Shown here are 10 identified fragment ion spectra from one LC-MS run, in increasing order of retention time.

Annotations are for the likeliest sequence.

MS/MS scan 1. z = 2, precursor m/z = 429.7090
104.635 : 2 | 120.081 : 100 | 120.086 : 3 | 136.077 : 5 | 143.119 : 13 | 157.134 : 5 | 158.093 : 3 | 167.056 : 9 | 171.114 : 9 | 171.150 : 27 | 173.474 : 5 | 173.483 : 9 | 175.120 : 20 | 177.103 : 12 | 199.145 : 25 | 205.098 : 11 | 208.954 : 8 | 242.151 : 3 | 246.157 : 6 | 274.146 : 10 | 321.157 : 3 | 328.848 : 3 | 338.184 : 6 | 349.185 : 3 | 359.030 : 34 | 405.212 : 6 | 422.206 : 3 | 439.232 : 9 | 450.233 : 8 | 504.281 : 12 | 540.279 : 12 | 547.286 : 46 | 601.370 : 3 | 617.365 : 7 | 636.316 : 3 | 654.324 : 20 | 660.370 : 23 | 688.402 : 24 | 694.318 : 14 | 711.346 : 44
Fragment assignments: y1 +R = 175.120 | y2 +Y = 338.184 | y3 +T = 439.232 | y4 +T = 540.279 | y5 +N = 654.324 | y6 +G = 711.346 | b2 +FG = 205.098 | y1-NH3 = 158.093 | y2-NH3 = 321.157 | y3-NH3 = 422.206 | y5-H2O = 636.316 | y6-NH3 = 694.318 | a2 = 177.103 | Imm-F = 120.081 | Imm-Y = 136.077
Ranking:
  FGNTTYR [0.99]
PTMs: none | Order not fixed by the main ion series: none
Another precursor seems to contribute: VVLPTSSR/2 at m/z 429.76, with b2 = 199.145 | y3 = 349.185 | y4 = 450.233 | y5 = 547.286 | y6 = 660.370

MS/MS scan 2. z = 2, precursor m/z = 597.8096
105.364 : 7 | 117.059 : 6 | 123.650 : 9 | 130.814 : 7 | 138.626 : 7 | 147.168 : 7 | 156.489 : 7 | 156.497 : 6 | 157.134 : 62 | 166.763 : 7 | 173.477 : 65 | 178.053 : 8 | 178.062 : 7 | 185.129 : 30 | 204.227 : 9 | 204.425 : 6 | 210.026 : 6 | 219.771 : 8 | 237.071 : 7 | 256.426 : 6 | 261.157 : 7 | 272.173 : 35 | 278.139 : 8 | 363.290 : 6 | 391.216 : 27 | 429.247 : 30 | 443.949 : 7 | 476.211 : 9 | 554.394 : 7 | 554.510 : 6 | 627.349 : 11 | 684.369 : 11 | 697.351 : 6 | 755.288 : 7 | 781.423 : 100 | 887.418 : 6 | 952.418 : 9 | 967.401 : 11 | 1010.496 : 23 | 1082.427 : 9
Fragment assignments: y3 +GGK = 261.157 | y5 +PA = 429.247 | y7 +PT = 627.349 | y8 +G = 684.369 | y9 +P = 781.423 | y9^2 = 391.216 | y12 +GGD = 1010.496 | b2 +AL = 185.129 | a2 = 157.134
Ranking:
  ALGGDPGPTPAGGK [0.90]
PTMs: none | Order not fixed by the main ion series: A1-L2, G3-D5, P8-T9, P10-A11, G12-K14

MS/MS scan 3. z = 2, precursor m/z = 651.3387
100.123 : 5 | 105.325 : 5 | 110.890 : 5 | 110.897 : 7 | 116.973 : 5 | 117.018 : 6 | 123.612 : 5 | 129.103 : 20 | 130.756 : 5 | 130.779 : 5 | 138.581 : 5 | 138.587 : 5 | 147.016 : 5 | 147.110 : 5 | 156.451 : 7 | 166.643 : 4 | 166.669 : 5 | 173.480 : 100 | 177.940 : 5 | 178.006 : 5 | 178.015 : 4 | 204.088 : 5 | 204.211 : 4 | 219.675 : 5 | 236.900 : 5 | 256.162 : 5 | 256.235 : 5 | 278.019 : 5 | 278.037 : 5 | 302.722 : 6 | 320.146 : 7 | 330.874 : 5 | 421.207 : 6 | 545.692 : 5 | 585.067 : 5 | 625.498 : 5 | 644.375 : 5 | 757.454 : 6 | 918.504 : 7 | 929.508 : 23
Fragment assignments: y5 = 644.375 | y6 +I = 757.454 | y8 +GD = 929.508
Ranking:
  DEKGDIVIEQR [0.90]
PTMs: none | Order not fixed by the main ion series: D1-K3, G4-D5, V7-R11

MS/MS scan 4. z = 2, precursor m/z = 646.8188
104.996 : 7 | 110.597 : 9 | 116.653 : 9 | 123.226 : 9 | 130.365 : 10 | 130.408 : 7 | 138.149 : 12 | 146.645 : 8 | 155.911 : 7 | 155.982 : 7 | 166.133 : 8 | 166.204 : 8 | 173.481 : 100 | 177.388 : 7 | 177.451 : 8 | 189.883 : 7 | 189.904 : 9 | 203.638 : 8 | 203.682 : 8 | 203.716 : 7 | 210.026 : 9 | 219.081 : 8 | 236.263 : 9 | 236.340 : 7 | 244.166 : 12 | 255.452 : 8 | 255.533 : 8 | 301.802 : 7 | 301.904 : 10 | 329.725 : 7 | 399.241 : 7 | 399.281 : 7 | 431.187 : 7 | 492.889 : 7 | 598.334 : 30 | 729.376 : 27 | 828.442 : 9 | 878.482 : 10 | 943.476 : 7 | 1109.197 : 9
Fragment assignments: y6 = 598.334 | y7 +M = 729.376 | y8 +V = 828.442 | y9 +D = 943.476
Ranking:
  VSYDVMPPSAAR [0.90]
PTMs: none | Order not fixed by the main ion series: V1-Y3, P7-R12

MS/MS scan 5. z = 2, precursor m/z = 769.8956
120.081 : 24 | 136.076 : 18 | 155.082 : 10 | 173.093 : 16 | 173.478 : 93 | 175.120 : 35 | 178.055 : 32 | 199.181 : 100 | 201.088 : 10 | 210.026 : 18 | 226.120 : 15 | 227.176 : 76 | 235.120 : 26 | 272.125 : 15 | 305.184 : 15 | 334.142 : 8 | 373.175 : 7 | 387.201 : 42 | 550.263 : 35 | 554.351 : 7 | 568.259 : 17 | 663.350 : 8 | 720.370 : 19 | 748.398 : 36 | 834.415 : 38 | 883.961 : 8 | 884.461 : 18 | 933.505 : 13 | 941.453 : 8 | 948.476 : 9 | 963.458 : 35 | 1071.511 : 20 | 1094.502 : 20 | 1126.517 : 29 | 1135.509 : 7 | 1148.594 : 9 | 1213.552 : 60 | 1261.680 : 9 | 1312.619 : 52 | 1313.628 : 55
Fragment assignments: y1 +R = 175.120 | y3 +PD = 387.201 | y4 +Y = 550.263 | y5 +L = 663.350 | y6 +G = 720.370 | y7 +N = 834.415 | y8 +E = 963.458 | y9 +Y = 1126.517 | y10 +S = 1213.552 | y11 +V = 1312.619 | b2 +II = 227.176 | a2 = 199.181 | Imm-Y = 136.076 | y11 iso1 = 1313.628
Ranking:
  IIVSYENGLYPDR [0.99]
PTMs: none | Order not fixed by the main ion series: P11-D12

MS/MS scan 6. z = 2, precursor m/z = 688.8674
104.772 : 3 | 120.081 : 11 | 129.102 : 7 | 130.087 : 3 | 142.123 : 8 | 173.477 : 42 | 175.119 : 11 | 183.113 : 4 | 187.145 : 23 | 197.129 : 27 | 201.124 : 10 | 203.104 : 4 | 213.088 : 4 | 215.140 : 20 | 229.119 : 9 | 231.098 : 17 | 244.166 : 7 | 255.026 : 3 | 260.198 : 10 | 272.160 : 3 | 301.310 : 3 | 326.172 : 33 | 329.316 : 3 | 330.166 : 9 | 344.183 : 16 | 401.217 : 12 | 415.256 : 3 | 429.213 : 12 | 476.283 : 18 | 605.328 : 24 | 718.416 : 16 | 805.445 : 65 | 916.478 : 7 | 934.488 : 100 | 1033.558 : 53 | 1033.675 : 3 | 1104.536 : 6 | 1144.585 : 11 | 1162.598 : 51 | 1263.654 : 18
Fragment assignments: y1 +R = 175.119 | y4 +STL = 476.283 | y5 +E = 605.328 | y6 +L = 718.416 | y7 +S = 805.445 | y8 +E = 934.488 | y9 +V = 1033.558 | y10 +E = 1162.598 | y11 +T = 1263.654 | b2 +IT = 215.140 | b3 +E = 344.183 | y8-H2O = 916.478 | y10-H2O = 1144.585 | b2-H2O = 197.129 | b3-H2O = 326.172 | a2 = 187.145 | int(SL-H2O) = 183.113 | int(SL) = 201.124 | int(TE-CO) = 203.104 | int(TE-H2O) = 213.088 | int(EV) = 229.119 | int(TE) = 231.098 | int(TEV) = 330.166
Ranking:
  ITEVESLESTLR [0.99]
PTMs: none | Order not fixed by the main ion series: S9-L11

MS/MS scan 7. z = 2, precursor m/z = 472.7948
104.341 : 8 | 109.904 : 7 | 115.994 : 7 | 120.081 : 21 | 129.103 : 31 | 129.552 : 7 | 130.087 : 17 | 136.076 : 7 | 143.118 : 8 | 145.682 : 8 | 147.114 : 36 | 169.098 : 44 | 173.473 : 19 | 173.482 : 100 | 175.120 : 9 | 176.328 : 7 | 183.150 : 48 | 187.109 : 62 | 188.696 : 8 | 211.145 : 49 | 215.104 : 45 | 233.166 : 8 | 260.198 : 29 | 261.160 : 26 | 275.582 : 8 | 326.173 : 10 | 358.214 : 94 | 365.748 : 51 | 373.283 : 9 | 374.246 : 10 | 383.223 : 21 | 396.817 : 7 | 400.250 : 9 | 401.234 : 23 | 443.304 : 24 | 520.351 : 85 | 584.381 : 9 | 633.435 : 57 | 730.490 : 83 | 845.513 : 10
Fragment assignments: y1 +K = 147.114 | y2 +I = 260.198 | y3 +I = 373.283 | y4 +F = 520.351 | y5 +L = 633.435 | y6 +P = 730.490 | y6^2 = 365.748 | y7 +D = 845.513 | b2 +VD = 215.104 | y1-H2O = 129.103 | y1-NH3 = 130.087 | a2 = 187.109 | int(PL-CO) = 183.150 | int(PL) = 211.145 | int(LF-CO) = 233.166 | int(LF) = 261.160 | int(DPL) = 326.173 | int(PLF) = 358.214 | int(LFI) = 374.246 | int(PLFII) = 584.381 | Imm-F = 120.081
Ranking:
  VDPLFIIK [0.99]
PTMs: none | Order not fixed by the main ion series: none

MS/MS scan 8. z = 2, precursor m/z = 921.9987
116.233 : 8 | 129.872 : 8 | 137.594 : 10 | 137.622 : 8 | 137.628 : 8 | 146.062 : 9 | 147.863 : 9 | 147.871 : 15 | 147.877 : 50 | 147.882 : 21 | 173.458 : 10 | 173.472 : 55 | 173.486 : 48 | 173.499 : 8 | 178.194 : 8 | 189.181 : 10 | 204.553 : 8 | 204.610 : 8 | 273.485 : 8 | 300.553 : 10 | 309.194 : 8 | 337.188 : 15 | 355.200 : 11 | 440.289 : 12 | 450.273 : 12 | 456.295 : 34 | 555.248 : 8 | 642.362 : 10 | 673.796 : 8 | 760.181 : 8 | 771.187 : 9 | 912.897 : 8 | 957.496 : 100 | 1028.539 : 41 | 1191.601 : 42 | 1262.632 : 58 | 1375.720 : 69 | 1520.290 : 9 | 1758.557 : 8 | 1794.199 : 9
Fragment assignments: y8 = 957.496 | y9 +A = 1028.539 | y10 +Y = 1191.601 | y11 +A = 1262.632 | y12 +I = 1375.720 | b4 = 355.200 | b4-H2O = 337.188 | b5-H2O = 450.273
Ranking:
  GPSLIIAYAPC[Carbamidomethyl]INQGIR [0.90]
PTMs: carbamidomethylation on C11 | Order not fixed by the main ion series: G1-L4, P10-R17

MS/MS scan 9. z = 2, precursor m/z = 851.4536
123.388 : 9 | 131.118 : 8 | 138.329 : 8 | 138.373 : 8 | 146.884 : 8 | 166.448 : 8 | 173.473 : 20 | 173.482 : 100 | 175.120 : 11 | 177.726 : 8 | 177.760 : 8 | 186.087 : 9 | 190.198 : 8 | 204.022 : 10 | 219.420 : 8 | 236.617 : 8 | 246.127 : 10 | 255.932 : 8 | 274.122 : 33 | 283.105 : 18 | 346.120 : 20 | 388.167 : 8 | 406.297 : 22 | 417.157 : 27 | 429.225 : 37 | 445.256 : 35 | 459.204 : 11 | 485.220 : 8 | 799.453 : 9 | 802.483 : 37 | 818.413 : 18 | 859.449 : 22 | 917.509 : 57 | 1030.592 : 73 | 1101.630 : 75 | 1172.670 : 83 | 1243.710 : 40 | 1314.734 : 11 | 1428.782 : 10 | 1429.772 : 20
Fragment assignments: y1 +R = 175.120 | y8 = 802.483 | y9 +D = 917.509 | y10 +L = 1030.592 | y11 +A = 1101.630 | y12 +A = 1172.670 | y13 +A = 1243.710 | y14 +A = 1314.734 | y15 +N = 1428.782 | b2 +LC[Carbamidomethyl] = 274.122 | b3 +N = 388.167 | b4 +A = 459.204 | a2 = 246.127 | int(NA) = 186.087 | int(C[Carbamidomethyl]NA) = 346.120 | int(C[Carbamidomethyl]NAA) = 417.157
Ranking:
  LC[Carbamidomethyl]NAAAALDTGLAALTR [0.99]
PTMs: carbamidomethylation on C2 | Order not fixed by the main ion series: L1-C2, T10-T16

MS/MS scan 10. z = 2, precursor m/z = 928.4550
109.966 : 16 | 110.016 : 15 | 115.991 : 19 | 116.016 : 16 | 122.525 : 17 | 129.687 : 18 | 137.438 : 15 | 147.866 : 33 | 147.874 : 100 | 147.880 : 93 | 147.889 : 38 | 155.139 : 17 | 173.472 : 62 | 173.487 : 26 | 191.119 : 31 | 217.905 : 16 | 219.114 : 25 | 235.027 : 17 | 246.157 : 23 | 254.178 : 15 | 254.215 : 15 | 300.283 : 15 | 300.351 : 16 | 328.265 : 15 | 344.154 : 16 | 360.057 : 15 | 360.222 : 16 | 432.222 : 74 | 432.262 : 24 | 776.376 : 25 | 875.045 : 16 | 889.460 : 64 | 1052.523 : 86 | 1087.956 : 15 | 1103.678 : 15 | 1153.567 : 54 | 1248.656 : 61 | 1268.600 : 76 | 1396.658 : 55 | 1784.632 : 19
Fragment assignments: y2 +AR = 246.157 | y4 +GE = 432.222 | y7 +NMV = 776.376 | y8 +L = 889.460 | y9 +Y = 1052.523 | y10 +T = 1153.567 | y11 +D = 1268.600 | y12 +Q = 1396.658 | b2 +AF = 219.114 | a2 = 191.119
Ranking:
  AFAGLQDTYLNMVGEAR [0.99]
PTMs: none | Order not fixed by the main ion series: A1-F2, A3-L5, N11-V13, G14-E15, A16-R17

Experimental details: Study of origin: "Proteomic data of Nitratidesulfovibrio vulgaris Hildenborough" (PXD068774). The analysed material came from Nitratidesulfovibrio vulgaris str. Hildenborough. Cell pellets freeze-thaw lysed, deoxycholate, DTT/IAA, in-solution trypsin digestion, BSA spike, C18 ziptip desalting; nanoLC C18 120-min gradient, Orbitrap Fusion positive mode, CID MS2 in ion trap, label-free. Recorded for this sample: strain: Hildenborough DSM 644; material: whole cell pellet; treatment: no sulfamethoxazole; dose: 0 µM; medium: hydrogen, acetate, sulfate; time: day 31, late stationary phase; extract: tryptic digest of crude extract. Digestion of the proteins employed trypsin. How were the spectra acquired? On Orbitrap Fusion, using HCD.